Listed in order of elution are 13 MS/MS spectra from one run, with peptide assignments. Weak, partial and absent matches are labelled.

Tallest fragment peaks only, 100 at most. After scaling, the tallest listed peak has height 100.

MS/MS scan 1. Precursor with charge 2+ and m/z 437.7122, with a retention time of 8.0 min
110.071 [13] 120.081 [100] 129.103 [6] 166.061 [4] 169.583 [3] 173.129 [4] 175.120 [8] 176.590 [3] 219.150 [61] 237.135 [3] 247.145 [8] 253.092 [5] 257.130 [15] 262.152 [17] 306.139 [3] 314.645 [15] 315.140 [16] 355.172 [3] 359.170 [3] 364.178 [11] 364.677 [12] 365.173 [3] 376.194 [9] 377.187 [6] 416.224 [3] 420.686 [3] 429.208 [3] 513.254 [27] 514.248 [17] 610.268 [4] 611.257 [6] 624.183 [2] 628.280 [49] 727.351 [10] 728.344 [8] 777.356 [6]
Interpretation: FVDHNSR (confident, 99%)
Modifications: none; Share of listed intensity explained: 78%; Precursor neutral mass: 873.410 Da; Peptide ends: one end was not made by the enzyme
Annotation: 110.07 immonium H; 120.08 immonium F; 175.12 y1; 219.15 a2; 247.15 b2; 253.09 int. DH; 257.13 y4(2+); 262.15 y2; 314.65 y5(2+); 355.17 y6-18(2+); 359.17 y3-17; 364.18 y6(2+); 376.19 y3; 513.25 y4; 610.27 y5-18; 611.26 y5-17; 628.28 y5; 727.35 y6

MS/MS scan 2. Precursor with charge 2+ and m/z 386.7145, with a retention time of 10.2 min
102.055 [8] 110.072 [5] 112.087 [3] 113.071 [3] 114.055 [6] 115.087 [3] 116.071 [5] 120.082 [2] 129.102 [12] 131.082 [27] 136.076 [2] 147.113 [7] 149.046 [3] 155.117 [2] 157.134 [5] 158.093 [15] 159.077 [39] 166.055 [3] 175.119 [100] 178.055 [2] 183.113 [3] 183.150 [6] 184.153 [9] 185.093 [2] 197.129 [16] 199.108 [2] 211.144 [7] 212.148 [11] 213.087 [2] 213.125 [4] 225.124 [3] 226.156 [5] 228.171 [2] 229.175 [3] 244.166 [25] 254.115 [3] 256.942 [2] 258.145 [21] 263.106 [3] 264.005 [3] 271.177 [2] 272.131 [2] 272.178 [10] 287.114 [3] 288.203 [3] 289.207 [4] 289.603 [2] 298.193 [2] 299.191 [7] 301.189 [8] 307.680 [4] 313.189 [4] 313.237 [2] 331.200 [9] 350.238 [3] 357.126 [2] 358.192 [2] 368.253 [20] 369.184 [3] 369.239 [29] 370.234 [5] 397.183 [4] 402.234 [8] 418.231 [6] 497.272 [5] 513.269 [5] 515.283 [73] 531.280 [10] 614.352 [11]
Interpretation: SAVPSSPK (confident, 99%)
Modifications: none; Share of listed intensity explained: 39%; Taxon: Homo sapiens; Precursor neutral mass: 771.414 Da; Peptide ends: one end was not made by the enzyme
Annotation: 129.10 y1-18; 131.08 a2; 147.11 y1; 159.08 b2; 226.16 y2-18; 244.17 y2; 258.15 b3; 307.68 y6(2+); 313.19 y3-18; 331.20 y3; 418.23 y4; 497.27 y5-18; 515.28 y5; 614.35 y6

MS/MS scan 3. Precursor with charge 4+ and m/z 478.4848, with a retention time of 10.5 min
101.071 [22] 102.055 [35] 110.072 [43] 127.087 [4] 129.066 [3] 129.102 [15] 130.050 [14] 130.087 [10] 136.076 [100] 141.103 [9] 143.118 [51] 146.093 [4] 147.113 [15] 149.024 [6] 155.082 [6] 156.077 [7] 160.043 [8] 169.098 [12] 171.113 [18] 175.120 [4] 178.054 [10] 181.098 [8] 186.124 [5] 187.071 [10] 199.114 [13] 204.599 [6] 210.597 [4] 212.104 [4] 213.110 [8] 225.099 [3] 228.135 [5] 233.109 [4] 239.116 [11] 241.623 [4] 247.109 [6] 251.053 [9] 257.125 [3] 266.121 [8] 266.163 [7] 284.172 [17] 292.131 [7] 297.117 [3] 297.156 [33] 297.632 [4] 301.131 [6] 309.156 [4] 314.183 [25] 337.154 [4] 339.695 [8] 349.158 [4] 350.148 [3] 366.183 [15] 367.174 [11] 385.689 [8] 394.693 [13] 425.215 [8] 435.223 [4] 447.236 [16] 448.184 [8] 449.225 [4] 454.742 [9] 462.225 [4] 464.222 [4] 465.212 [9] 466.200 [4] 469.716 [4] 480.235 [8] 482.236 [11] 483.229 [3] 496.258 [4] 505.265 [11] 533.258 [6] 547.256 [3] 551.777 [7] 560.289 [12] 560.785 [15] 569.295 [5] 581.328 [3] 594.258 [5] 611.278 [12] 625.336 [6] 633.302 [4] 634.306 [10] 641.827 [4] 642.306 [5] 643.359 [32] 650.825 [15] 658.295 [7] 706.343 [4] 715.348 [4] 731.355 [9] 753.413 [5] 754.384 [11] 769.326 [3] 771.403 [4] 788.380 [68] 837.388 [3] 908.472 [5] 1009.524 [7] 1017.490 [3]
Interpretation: PAQQGEYQTHQPVYHK (confident, 99%)
Modifications: none; Share of listed intensity explained: 53%; Taxon: Homo sapiens; Precursor neutral mass: 1909.910 Da; Peptide ends: one end was not made by the enzyme
Annotation: 101.07 immonium Q; 102.06 immonium E; 110.07 immonium H; 129.10 y1-18; 130.09 y1-17; 136.08 immonium Y; 141.10 a2; 147.11 y1; 169.10 b2; 187.07 int. GE; 239.12 int. TH; 257.13 int. QQ; 266.16 y2-18; 284.17 y2; 292.13 int. YQ; 297.16 b3; 301.13 int. YH; 367.17 int. QTH; 425.22 b4; 447.24 y3; 454.74 y7(2+); 464.22 b5-18; 465.21 b5-17; 482.24 b5; 496.26 y8-18(2+); 505.27 y8(2+); 560.29 y9-18(2+); 560.79 y9-17(2+); 569.30 y9(2+); 594.26 b6-17; 611.28 b6; 641.83 y10-18(2+); 643.36 y5; 650.83 y10(2+); 706.34 y11-18(2+); 715.35 y11(2+); 754.38 y6-17; 908.47 y7; 1009.52 y8

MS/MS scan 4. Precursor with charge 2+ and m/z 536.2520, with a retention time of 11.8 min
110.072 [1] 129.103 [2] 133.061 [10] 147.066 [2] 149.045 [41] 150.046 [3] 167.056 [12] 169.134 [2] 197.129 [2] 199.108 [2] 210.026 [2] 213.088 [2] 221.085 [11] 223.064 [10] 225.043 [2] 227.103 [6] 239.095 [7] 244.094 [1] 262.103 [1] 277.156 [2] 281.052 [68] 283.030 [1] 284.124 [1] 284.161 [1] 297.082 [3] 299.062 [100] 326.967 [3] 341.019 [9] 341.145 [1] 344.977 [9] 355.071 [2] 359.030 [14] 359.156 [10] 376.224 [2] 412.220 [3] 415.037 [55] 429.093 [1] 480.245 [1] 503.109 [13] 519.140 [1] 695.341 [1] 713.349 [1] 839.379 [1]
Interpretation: ETAPVSQPEN (leaning, 75%)
Precursor neutral mass: 1070.489 Da
Annotation: 133.06 y1; 213.09 b2-18; 244.09 y2-18; 262.10 y2; 284.12 b3-18; 341.15 y3-18; 359.16 y3; 480.25 b5-18; 695.34 b7-18; 713.35 b7

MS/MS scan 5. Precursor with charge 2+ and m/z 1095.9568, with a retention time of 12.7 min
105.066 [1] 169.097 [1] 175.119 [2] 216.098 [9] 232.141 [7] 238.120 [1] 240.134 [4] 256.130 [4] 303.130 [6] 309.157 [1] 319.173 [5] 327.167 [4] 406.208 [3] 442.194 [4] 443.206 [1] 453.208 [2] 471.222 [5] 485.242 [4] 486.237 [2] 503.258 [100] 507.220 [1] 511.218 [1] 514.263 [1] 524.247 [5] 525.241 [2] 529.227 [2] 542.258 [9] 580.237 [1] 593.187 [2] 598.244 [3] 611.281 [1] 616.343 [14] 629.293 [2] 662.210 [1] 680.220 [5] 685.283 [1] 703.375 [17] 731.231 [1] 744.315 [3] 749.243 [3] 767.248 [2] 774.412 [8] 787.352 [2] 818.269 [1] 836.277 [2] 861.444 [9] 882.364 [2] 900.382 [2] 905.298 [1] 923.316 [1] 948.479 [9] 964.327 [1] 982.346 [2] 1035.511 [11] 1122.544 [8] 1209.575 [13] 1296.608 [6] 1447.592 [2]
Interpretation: SQSPAASDC[Trioxidation]SSSSSSASLPSSGR (fairly confident, 90%)
Modifications: trioxidation on C9; Share of listed intensity explained: 87%; Taxon: Homo sapiens; Precursor neutral mass: 2189.899 Da
Annotation: 169.10 int. PA; 175.12 y1; 216.10 b2; 232.14 y2; 238.12 int. SPA-18; 240.13 int. PAA; 256.13 int. SPA; 303.13 b3; 319.17 y3; 327.17 int. SPAA; 406.21 y4; 442.19 int. PAASD; 453.21 b5-18; 471.22 b5; 486.24 y5-17; 503.26 y5; 514.26 a6; 524.25 b6-18; 542.26 b6; 593.19 int. PAASDC[Trioxidation]; 611.28 b7-18; 616.34 y6; 629.29 b7; 703.38 y7; 744.32 b8; 774.41 y8; 861.44 y9; 948.48 y10; 964.33 b10-18; 982.35 b10; 1035.51 y11; 1122.54 y12; 1209.58 y13; 1296.61 y14; 1447.59 y15

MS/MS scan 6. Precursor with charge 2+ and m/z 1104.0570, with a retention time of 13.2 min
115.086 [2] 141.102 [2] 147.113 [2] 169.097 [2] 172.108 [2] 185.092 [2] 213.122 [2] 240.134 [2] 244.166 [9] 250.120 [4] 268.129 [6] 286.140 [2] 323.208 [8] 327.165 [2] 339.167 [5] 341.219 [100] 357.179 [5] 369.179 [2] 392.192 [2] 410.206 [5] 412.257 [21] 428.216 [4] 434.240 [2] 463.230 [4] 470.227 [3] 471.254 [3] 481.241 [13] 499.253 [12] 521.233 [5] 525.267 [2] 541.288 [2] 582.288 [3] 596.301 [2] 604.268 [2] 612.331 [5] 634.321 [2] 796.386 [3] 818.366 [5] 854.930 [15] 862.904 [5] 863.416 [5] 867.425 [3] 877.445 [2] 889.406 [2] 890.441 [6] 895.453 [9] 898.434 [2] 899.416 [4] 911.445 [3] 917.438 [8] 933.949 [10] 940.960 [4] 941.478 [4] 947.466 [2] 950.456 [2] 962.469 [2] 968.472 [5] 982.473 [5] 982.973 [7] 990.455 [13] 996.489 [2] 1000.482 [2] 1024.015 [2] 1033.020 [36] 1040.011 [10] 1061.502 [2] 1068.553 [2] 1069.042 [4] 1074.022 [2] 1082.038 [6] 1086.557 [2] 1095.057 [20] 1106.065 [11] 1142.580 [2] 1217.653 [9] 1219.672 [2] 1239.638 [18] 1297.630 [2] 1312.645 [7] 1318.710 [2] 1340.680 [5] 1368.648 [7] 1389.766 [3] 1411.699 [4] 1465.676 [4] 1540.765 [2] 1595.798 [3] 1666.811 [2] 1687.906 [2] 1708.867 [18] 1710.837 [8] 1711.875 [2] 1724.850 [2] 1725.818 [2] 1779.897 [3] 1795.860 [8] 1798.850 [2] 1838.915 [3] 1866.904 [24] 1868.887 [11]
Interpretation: AAPSTAPAEATPPKPGEAEAPPK and a sodium ion in place of a proton (+21.982 Da), position not fixed by the fragments (fairly confident, 90%)
Taxon: Homo sapiens; Precursor neutral mass: 2206.099 Da
Annotation: 115.09 a2; 141.10 int. AP-28; 147.11 y1; 169.10 int. AP; 185.09 int. PS; 240.13 b3; 244.17 y2; 268.13 int. PST-18; 286.14 int. PST; 323.21 y3-18; 327.17 b4; 341.22 y3; 357.18 int. APST; 369.18 int. APAE; 410.21 b5-18; 412.26 y4; 428.22 b5; 470.23 int. PAEAT; 471.25 a6; 481.24 b6-18; 499.25 b6; 525.27 int. PSTAPA; 596.30 b7; 612.33 y6; 796.39 b9; 854.93 y17(2+); 867.43 b10; 890.44 y18(2+); 898.43 b19(2+); 899.42 y9-18; 917.44 y9; 933.95 b20(2+); 940.96 y19(2+); 950.46 b11-18; 968.47 b11; 982.47 b21(2+); 982.97 b21(2+) iso1; 1024.02 y21-18(2+); 1033.02 y21(2+); 1068.55 y22(2+); 1095.06 p-18(2+); 1142.58 y11; 1239.64 y12; 1340.68 y13; 1411.70 y14; 1540.77 y15; 1666.81 b18; 1708.87 y17; 1779.90 y18; 1795.86 b19; 1866.90 b20

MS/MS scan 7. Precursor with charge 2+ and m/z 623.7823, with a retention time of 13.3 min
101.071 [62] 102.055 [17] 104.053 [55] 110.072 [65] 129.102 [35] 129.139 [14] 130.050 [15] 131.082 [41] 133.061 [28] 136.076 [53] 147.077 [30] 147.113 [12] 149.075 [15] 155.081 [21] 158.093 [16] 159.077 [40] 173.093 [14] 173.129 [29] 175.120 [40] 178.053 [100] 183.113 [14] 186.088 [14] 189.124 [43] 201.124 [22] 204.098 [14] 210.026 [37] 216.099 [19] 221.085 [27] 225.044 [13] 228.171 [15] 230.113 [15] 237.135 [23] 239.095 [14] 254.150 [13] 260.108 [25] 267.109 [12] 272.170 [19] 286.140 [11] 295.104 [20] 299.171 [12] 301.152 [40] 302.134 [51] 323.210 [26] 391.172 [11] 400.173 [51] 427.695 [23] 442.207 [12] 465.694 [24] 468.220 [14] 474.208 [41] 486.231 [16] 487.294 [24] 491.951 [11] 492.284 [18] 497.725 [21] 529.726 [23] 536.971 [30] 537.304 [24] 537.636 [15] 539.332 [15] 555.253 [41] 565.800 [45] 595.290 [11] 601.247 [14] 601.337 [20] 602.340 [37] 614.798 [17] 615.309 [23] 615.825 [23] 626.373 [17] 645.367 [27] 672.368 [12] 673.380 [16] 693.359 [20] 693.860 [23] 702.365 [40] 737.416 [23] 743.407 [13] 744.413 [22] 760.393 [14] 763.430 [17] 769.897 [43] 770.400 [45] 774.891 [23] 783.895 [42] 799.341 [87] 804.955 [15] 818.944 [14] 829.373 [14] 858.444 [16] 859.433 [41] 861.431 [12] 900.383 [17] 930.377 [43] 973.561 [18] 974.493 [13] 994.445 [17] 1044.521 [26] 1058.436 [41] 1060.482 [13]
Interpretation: SAATHSPM[Oxidation]MQVA (confident, 98%)
Modifications: oxidation on M8; Share of listed intensity explained: 26%; Taxon: Homo sapiens; Precursor neutral mass: 1245.550 Da; Peptide ends: one end was not made by the enzyme
Annotation: 101.07 immonium Q; 104.05 immonium M; 110.07 immonium H; 131.08 a2; 159.08 b2; 189.12 y2; 230.11 b3; 299.17 y3-18; 391.17 b8-18(2+); 400.17 b8(2+); 465.69 b9(2+); 468.22 b5; 529.73 b10(2+); 555.25 b6; 799.34 b8; 930.38 b9; 994.45 b10-64; 1058.44 b10

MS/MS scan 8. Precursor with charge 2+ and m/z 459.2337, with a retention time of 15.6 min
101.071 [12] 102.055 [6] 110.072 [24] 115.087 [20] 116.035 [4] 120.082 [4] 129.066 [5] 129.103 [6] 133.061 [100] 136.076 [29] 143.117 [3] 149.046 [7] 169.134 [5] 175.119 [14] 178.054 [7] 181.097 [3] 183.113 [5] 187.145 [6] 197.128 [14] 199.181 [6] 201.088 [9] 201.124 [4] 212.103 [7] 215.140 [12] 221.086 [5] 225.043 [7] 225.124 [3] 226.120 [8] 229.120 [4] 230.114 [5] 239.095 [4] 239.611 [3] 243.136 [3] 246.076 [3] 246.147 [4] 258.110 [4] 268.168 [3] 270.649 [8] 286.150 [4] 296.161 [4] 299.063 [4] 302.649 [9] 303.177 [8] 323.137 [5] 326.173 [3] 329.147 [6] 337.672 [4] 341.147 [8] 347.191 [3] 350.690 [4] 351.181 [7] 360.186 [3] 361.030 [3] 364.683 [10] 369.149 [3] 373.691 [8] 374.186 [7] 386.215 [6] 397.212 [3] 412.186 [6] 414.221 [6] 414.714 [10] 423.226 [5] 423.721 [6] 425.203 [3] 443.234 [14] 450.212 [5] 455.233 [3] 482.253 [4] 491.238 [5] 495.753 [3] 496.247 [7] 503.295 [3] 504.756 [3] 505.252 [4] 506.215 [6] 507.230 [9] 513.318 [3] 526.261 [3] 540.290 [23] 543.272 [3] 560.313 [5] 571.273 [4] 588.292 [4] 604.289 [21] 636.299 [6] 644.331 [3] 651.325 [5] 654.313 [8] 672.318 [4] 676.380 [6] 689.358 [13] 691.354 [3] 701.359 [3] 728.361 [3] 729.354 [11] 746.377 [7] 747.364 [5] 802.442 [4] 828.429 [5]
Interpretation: ELAEQTLN (fairly confident, 95%)
Modifications: none; Share of listed intensity explained: 27%; Taxon: Homo sapiens; Precursor neutral mass: 916.453 Da; Peptide ends: one end was not made by the enzyme
Annotation: 101.07 immonium Q; 102.06 a1; 116.04 y1-17; 133.06 y1; 215.14 a2; 225.12 b2-18; 229.12 y2-17; 243.14 b2; 246.15 y2; 296.16 b3-18; 329.15 int. AEQ; 347.19 y3; 425.20 b4-18; 571.27 b5; 604.29 y5; 654.31 b6-18; 672.32 b6

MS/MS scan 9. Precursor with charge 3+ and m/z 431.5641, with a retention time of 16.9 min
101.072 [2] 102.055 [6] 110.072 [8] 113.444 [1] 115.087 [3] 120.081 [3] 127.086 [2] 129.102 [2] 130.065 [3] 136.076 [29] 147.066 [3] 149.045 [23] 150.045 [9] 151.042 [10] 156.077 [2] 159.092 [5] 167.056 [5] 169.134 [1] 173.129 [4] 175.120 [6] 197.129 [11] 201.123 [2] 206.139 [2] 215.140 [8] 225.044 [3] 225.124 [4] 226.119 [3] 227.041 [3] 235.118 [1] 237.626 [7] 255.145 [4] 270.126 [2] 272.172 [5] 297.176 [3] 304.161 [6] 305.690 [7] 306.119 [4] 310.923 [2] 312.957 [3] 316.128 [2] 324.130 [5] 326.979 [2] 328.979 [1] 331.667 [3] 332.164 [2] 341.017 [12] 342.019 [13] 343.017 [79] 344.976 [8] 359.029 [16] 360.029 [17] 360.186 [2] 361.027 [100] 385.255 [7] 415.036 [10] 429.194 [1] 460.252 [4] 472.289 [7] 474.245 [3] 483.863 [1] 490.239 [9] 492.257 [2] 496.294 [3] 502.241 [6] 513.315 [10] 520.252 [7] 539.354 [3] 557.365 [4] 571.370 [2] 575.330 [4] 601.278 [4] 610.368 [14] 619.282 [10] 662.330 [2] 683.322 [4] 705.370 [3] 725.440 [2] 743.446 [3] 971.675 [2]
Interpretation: EGHPVYPQLRP (confident, 99%)
Modifications: none; Share of listed intensity explained: 21%; Taxon: Homo sapiens; Precursor neutral mass: 1291.670 Da; Peptide ends: one end was not made by the enzyme
Annotation: 101.07 immonium Q; 102.06 a1; 110.07 immonium H; 136.08 immonium Y; 255.15 y2-17; 272.17 y2; 297.18 y5-17(2+); 305.69 y5(2+); 306.12 b3-18; 324.13 b3; 385.26 y3; 492.26 a5; 496.29 y4-17; 502.24 b5-18; 513.32 y4; 520.25 b5; 610.37 y5; 683.32 b6

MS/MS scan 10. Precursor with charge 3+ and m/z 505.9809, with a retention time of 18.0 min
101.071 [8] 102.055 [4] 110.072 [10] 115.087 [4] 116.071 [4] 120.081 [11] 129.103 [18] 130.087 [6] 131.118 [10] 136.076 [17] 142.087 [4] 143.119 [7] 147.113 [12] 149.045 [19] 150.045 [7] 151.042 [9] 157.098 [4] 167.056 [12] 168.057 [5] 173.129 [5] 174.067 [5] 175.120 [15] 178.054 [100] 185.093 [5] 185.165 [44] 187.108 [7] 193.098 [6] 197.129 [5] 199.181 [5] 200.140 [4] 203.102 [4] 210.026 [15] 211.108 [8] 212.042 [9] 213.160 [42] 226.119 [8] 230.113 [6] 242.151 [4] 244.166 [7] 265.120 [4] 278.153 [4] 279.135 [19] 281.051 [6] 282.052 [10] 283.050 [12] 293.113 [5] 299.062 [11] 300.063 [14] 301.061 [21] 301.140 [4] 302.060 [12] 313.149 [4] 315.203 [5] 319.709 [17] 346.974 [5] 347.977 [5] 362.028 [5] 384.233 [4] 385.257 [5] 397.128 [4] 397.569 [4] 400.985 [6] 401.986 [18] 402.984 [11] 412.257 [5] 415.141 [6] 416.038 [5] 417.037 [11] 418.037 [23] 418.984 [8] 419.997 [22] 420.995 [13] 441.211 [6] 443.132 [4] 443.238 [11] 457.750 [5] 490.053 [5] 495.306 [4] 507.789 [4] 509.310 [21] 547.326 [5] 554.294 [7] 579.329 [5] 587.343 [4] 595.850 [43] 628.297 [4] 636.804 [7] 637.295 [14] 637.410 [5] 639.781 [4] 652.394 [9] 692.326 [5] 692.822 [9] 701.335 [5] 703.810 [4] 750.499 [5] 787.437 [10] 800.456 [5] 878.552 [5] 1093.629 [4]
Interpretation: VLIPSQQIKPPPAK (confident, 99%)
Modifications: none; Share of listed intensity explained: 27%; Taxon: Homo sapiens; Precursor neutral mass: 1514.921 Da; Peptide ends: one end was not made by the enzyme
Annotation: 101.07 immonium Q; 129.10 y1-18; 130.09 y1-17; 147.11 y1; 185.17 a2; 200.14 y2-18; 213.16 b2; 313.15 int. PSQ; 315.20 y3; 397.57 y11(3+); 412.26 y4; 441.21 int. PSQQ; 495.31 b9-18(2+); 509.31 y5; 547.33 y10(2+); 554.29 int. PSQQI; 587.34 y11-17(2+); 595.85 y11(2+); 637.41 y6; 652.39 y12(2+); 750.50 y7; 878.55 y8; 1093.63 y10

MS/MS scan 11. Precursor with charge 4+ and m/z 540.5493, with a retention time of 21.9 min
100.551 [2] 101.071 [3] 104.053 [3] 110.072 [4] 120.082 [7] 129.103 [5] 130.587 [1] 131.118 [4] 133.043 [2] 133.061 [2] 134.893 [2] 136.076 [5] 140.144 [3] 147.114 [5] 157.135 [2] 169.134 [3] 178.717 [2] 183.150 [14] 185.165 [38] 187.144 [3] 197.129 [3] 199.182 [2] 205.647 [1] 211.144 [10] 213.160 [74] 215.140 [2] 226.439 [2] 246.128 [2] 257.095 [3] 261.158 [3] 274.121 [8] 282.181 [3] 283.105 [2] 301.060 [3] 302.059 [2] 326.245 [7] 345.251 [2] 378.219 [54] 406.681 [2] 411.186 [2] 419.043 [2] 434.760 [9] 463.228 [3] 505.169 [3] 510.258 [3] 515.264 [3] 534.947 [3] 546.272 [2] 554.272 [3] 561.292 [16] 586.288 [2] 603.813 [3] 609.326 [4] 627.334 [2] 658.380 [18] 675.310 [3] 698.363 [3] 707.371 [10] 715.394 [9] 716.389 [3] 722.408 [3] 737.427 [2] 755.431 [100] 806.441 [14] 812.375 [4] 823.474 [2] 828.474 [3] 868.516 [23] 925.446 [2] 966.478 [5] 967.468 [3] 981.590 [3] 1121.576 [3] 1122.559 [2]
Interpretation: QLRPGYIPIPVLHEGAENR (fairly confident, 90%)
Modifications: none; Share of listed intensity explained: 12%; Taxon: Homo sapiens; Precursor neutral mass: 2158.168 Da; Peptide ends: one end was not made by the enzyme
Annotation: 101.07 a1; 110.07 immonium H; 136.08 immonium Y; 406.68 y7(2+); 463.23 y8(2+); 546.27 y5; 561.29 y10(2+); 609.33 y11-17(2+); 675.31 y6; 698.36 b6-17; 715.39 b6; 812.38 y7; 828.47 b7; 925.45 y8; 1121.58 y10

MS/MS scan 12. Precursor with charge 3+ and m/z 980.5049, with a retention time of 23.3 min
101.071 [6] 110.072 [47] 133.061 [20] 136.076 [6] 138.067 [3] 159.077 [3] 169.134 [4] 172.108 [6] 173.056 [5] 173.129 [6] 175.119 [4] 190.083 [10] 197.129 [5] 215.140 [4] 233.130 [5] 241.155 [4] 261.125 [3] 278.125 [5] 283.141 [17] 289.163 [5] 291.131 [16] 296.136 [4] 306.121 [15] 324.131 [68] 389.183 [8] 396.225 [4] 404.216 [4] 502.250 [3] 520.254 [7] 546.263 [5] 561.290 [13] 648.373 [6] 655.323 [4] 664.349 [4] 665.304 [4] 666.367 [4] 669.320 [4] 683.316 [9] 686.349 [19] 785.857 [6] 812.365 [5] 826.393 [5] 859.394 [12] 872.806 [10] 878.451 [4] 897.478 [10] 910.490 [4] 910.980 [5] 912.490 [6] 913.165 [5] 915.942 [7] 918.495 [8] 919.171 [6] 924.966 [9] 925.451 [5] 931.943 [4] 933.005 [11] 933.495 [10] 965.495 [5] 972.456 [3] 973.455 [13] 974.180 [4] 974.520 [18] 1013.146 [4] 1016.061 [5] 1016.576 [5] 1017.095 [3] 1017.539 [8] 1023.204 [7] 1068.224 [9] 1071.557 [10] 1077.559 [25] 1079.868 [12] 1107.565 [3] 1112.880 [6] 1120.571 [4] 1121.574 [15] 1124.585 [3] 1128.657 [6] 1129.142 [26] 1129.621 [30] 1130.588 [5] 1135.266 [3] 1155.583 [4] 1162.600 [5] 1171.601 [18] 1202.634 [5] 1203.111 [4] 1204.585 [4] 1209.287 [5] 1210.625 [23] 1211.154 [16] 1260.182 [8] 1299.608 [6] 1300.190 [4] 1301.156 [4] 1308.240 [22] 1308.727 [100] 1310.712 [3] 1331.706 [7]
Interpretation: EGHPVYPQ[Deamidated]LRPGYIPIPVLHEGAENR (fairly confident, 85%)
Modifications: deamidation on Q8; Share of listed intensity explained: 29%; Taxon: Homo sapiens; Precursor neutral mass: 2938.493 Da
Annotation: 110.07 immonium H; 136.08 immonium Y; 159.08 a2; 175.12 y1; 289.16 y2; 296.14 a3; 306.12 b3-18; 324.13 b3; 520.25 b5; 546.26 y5; 561.29 y10(2+); 655.32 a6; 665.30 b6-18; 666.37 y12(2+); 683.32 b6; 812.37 y7; 872.81 y23(3+); 918.50 y24(3+); 925.45 y8; 974.52 p-18(3+); 1016.06 y18(2+); 1121.57 y10; 1260.18 y22(2+); 1300.19 y23-17(2+); 1331.71 y12

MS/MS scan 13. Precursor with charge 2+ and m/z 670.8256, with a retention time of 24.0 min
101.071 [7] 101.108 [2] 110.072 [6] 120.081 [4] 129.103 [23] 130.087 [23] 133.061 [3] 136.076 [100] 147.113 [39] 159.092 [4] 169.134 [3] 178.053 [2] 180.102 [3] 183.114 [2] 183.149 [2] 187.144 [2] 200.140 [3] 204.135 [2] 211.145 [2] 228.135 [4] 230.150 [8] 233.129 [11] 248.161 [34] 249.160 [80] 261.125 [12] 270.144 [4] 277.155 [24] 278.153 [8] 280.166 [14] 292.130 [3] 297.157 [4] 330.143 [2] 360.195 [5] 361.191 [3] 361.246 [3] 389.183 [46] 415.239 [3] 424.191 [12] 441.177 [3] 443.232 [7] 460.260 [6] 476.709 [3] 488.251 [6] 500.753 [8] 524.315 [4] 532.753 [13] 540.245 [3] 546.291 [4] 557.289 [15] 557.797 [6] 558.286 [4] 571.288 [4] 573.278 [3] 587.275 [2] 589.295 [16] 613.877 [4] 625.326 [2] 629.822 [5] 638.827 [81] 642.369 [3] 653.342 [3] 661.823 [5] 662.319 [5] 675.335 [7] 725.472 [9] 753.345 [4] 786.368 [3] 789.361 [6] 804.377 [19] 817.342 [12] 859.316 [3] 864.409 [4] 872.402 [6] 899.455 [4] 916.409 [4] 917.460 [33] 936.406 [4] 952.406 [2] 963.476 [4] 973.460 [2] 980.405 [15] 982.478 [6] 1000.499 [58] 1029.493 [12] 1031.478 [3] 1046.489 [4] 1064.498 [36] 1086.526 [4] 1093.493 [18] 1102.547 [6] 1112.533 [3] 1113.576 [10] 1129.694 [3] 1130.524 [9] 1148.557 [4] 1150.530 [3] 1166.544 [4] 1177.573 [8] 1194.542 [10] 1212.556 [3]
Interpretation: YLM[Oxidation]IEEYLTK with a sodium ion in place of a proton (+21.982 Da) (unlocalised) (fairly confident, 90%)
Taxon: Homo sapiens; Precursor neutral mass: 1339.637 Da
Annotation: 101.11 immonium K; 129.10 y1-18; 130.09 y1-17; 136.08 immonium Y; 147.11 y1; 230.15 y2-18; 248.16 y2; 249.16 a2; 277.16 b2; 360.20 b3-64; 361.25 y3; 424.19 b3; 500.75 y8-64(2+); 524.32 y4; 532.75 y8(2+); 589.30 y9(2+); 638.83 p-64(2+); 661.82 p-18(2+); 662.32 p-17(2+); 753.35 b6-64; 786.37 y6-18; 804.38 y6; 817.34 b6; 899.46 y7-18; 916.41 b7-64; 917.46 y7; 952.41 a7; 980.41 b7; 1000.50 y8-64; 1029.49 b8-64; 1046.49 y8-18; 1064.50 y8; 1093.49 b8; 1113.58 y9-64; 1166.54 a9; 1177.57 y9; 1194.54 b9

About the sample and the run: The sample is from Homo sapiens. Sample details: strain: HEK293; material: cells; genotype: BAG3-FLAG + CaMKIIδ(D-S)-Myc overexpression; extract: anti-FLAG immunoprecipitate, BAG3 gel band, trypsin digest. For digestion, trypsin was used. Peptides were fragmented with HCD and the spectra were recorded on Q Exactive.